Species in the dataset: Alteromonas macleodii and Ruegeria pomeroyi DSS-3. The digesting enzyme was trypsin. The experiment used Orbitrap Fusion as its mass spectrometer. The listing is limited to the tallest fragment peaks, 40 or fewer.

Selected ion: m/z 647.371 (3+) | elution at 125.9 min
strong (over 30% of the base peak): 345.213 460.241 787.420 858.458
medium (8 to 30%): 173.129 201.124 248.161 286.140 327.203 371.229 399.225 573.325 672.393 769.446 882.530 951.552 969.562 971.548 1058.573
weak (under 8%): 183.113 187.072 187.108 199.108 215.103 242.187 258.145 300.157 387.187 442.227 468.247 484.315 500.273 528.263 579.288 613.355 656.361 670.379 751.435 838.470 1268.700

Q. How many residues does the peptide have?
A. Peptide length = 18 residues.

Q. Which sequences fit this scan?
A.
* IKELEGVLSLADVIDPTK: confident, 99%

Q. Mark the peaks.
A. 248.161 [y2]; 345.213 [y3]; 460.241 [y4]; 573.325 [y5]; 672.393 [y6]; 787.420 [y7]; 858.458 [y8]; 971.548 [y9]; 1058.573 [y10]; 242.187 [b2]; 371.229 [b3]; 484.315 [b4]; 613.355 [b5]; 670.379 [b6]; 769.446 [b7]; 882.530 [b8]; 969.562 [b9]; 1268.700 [b12]; 327.203 [y3-H2O]; 442.227 [y4-H2O]; 751.435 [b7-H2O]; 951.552 [b9-H2O]; 173.129 [internal LS-CO]; 183.113 [internal LS-H2O]; 187.072 [internal EG]; 187.108 [internal DV-CO]; 199.108 [internal PT]; 201.124 [internal LS]; 215.103 [internal DV]; 258.145 [internal KE]; 286.140 [internal EGV]; 300.157 [internal LEG]; 387.187 [internal SLAD]; 399.225 [internal LEGV]; 500.273 [internal KELE]

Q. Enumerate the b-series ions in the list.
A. b2, b3, b4, b5, b6, b7, b8, b9 and b12.

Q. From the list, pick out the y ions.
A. y2, y3, y4, y5, y6, y7, y8, y9 and y10.

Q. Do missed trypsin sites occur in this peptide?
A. The sequence shows 1: after K2.

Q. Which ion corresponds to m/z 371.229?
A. m/z 371.229 is b3: the first 3 residues (IKE), charge 1+.